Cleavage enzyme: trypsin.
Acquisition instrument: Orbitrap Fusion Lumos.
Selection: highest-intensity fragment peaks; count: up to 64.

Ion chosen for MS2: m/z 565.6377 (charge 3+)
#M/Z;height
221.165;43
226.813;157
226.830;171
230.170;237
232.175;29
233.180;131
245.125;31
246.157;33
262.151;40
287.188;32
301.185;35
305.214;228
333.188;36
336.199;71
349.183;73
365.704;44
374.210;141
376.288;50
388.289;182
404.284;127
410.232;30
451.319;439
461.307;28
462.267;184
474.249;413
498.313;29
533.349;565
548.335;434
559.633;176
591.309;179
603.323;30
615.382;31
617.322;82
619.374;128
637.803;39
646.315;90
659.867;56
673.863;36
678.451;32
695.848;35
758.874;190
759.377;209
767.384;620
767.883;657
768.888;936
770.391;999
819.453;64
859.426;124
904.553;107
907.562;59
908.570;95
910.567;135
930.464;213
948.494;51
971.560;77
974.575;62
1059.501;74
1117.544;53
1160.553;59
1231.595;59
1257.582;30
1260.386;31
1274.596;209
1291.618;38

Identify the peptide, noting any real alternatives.
[+304.2071]-VNTEAERELSSR
Assignment confidence: very high

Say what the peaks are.
| m/z | ion |
|---|---|
| 245.13 | y2-17 |
| 262.15 | y2 |
| 305.21 | whole tag |
| 349.18 | y3 |
| 374.21 | y6^2 |
| 376.29 | a1 |
| 404.28 | b1 |
| 462.27 | y4 |
| 474.25 | y8^2 |
| 559.63 | prec-18^3 |
| 591.31 | y5 |
| 617.32 | b8^2 |
| 619.37 | b3 |
| 637.80 | y11-17^2 |
| 646.32 | y11^2 |
| 673.86 | b9^2 |
| 819.45 | b5 |
| 859.43 | y7-17 |
| 930.46 | y8-17 |
| 948.49 | b6 |
| 1059.50 | y9-17 |
| 1160.55 | y10-17 |
| 1274.60 | y11-17 |
| 1291.62 | y11 |

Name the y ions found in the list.
y2, y3, y4, y5, y6, y8 and y11.